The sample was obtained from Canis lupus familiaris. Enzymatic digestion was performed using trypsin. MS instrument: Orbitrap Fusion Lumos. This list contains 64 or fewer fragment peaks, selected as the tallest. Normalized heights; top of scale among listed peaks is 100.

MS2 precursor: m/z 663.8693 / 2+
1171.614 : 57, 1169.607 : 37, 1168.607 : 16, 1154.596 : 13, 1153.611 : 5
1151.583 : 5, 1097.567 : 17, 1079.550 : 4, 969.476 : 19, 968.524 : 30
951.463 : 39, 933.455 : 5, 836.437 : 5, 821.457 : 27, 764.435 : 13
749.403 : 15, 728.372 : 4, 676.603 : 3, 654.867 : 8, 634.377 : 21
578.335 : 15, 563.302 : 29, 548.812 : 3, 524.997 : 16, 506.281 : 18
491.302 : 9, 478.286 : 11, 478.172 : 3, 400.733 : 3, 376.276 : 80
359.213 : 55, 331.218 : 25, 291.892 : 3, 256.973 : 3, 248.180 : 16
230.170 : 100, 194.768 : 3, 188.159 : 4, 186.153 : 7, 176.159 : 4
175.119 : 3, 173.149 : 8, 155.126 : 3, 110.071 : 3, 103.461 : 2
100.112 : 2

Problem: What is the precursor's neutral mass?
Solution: Result 1325.724 Da; calc: (m/z − 1.00728) × 2.

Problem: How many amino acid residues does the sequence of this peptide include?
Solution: A total of 8 residues.

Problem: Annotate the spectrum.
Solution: cleaved tag = 230.170, a1 = 331.218, b1 = 359.213, y1 = 376.276, a2 = 478.286, y2 = 491.302, b2 = 506.281, b3 = 563.302, y3 = 578.335, precursor-H2O²⁺ = 654.867, b5 = 749.403, y5 = 764.435, y6 = 821.457, b6 = 836.437, b7-H2O = 933.455, b7 = 951.463, y7 = 968.524

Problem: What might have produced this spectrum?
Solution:
1. (tmt)-EFGVSSDK(tmt) (confidence 0.99)

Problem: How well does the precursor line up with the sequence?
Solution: We calculate m/z 663.8689, so the error is +0.6 ppm.

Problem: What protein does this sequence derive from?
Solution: Valine--tRNA ligase (VARS1, A0A8I3NMY0), residues 770 to 777; number of other genes with the same peptide: 1.

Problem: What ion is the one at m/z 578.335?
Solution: Identity of m/z 578.335: y3 - the last 3 residues (SDK), charge 1+.